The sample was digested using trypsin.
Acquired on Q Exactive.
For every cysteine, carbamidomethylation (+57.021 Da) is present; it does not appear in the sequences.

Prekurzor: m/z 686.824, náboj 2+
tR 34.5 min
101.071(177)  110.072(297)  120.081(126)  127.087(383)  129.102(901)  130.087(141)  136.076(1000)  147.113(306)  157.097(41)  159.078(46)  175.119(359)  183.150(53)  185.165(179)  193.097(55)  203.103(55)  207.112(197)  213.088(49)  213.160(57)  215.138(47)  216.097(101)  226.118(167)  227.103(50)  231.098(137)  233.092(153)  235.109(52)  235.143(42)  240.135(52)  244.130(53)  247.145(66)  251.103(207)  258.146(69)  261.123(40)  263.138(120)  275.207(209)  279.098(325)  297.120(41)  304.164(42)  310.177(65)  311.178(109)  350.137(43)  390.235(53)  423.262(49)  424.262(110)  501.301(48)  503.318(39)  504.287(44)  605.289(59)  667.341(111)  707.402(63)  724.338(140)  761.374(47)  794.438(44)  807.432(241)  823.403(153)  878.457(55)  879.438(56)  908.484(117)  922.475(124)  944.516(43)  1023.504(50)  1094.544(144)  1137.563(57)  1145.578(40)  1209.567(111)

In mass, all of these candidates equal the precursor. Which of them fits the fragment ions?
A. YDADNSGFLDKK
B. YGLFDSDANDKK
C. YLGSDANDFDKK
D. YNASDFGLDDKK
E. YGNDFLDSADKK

YDADNSGFLDKK, labeled A. b and y ions matched to peaks: 13 for A, 6 for B, 5 for C, 5 for D and 5 for E.

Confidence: 0.99
Assignments: 120.081: immonium F; 129.102: y1-H2O; 130.087: y1-NH3; 136.076: immonium Y; 147.113: y1; 251.103: a2; 275.207: y2; 279.098: b2; 350.137: b3; 390.235: y3; 503.318: y4; 605.289: y11(2+); 707.402: y6; 794.438: y7; 908.484: y8; 1023.504: y9; 1094.544: y10; 1209.567: y11